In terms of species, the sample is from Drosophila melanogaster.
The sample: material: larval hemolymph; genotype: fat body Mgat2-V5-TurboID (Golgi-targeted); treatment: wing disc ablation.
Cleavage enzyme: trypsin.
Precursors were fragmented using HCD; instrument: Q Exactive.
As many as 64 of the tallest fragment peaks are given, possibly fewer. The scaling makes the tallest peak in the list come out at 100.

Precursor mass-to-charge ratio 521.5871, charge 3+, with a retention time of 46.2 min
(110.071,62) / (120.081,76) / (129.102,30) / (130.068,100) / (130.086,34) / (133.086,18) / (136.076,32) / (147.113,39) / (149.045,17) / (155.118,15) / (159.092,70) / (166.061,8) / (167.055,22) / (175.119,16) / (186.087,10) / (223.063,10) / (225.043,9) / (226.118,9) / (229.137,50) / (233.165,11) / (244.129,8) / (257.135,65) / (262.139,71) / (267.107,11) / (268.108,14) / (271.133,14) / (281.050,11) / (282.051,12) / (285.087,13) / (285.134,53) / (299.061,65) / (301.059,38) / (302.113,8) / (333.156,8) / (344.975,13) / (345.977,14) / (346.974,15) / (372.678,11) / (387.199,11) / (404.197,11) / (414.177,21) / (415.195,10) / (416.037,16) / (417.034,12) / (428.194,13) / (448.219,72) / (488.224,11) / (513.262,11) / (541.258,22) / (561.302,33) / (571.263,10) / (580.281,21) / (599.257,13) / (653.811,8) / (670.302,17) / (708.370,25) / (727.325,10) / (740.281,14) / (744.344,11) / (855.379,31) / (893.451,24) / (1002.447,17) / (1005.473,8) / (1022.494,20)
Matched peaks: [(147.113, "y1 +K"), (262.139, "y2 +D"), (448.219, "y3 +W"), (561.302, "y4 +L"), (708.370, "y5 +F"), (893.451, "y7 +GQ"), (1022.494, "y8 +E"), (580.281, "y9(2+) +H"), (653.811, "y10(2+) +F"), (257.135, "b2 +(+26)-MV"), (404.197, "b3 +F"), (541.258, "b4 +H"), (271.133, "b4(2+)"), (670.302, "b5 +E"), (727.325, "b6 +G"), (855.379, "b7 +Q"), (428.194, "b7(2+)"), (1002.447, "b8 +F"), (129.102, "y1-H2O"), (130.086, "y1-NH3"), (244.129, "y2-H2O"), (1005.473, "y8-NH3"), (130.068, "a1"), (229.137, "a2"), (513.262, "a4"), (186.087, "int GQ"), (267.107, "int HE"), (285.134, "int FH"), (302.113, "int WD"), (333.156, "int GQF"), (414.177, "int FHE"), (415.195, "int LWD"), (110.071, "imm H"), (120.081, "imm F"), (159.092, "imm W")]
Assignment: (+26)-MVFHEGQFLWDK
Reliability: 0.65
Close rivals: something unlisted (0.35)